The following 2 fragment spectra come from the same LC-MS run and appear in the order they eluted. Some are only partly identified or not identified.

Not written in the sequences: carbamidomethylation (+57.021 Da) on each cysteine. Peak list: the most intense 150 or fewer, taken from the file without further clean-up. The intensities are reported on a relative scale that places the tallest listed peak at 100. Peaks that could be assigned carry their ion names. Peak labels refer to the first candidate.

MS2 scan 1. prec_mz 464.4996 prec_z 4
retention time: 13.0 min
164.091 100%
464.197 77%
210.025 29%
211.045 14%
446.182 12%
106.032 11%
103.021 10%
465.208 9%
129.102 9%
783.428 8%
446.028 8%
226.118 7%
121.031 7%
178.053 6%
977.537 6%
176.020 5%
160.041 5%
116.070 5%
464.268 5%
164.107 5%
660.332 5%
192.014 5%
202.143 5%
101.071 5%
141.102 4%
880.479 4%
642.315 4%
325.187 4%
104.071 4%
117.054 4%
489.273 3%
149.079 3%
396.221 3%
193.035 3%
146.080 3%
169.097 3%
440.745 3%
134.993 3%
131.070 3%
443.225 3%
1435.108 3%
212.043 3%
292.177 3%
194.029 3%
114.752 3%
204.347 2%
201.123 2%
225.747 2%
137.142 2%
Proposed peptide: unassigned
Measured neutral mass: 1853.969 Da

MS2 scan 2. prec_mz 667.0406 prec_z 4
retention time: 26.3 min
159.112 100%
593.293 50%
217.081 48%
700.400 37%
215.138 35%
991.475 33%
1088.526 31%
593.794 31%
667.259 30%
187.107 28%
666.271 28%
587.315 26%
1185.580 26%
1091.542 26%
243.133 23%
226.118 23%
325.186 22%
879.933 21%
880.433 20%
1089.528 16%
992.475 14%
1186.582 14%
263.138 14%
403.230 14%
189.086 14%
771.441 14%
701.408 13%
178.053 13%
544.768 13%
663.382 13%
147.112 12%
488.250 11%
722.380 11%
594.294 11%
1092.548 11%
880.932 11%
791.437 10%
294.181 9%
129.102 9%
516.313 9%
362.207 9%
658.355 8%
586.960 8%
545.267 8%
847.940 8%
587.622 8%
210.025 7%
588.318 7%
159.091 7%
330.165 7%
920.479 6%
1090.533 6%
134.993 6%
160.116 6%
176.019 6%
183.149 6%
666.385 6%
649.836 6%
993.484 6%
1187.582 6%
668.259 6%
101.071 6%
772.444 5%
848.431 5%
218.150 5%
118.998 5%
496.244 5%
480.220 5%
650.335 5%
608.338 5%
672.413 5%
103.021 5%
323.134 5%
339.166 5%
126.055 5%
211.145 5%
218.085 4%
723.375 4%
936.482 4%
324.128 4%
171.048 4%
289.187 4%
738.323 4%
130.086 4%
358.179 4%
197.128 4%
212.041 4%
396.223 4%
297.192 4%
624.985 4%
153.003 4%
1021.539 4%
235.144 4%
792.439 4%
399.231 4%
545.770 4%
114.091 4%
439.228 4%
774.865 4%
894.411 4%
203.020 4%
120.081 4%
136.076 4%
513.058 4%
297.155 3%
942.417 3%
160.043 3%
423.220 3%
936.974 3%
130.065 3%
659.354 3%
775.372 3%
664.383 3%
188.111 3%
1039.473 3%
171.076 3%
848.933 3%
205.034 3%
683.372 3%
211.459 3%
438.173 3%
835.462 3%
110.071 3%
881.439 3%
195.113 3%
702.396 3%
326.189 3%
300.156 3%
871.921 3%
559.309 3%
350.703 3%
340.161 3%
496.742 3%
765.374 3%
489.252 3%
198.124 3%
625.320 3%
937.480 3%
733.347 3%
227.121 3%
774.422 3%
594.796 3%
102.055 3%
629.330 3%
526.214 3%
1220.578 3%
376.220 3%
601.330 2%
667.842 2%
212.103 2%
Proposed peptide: not identified
Measured neutral mass: 2664.133 Da

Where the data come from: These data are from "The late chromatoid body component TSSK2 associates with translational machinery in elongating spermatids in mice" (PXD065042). The sample analysed here came from Mus musculus. Sample details: strain: C57BL/6; material: testis lysate; treatment: control mouse IgG immunoprecipitation; extract: co-immunoprecipitation on Protein G beads. Protein digestion was performed with trypsin. The spectra come from Q Exactive HF, and fragmentation was by HCD.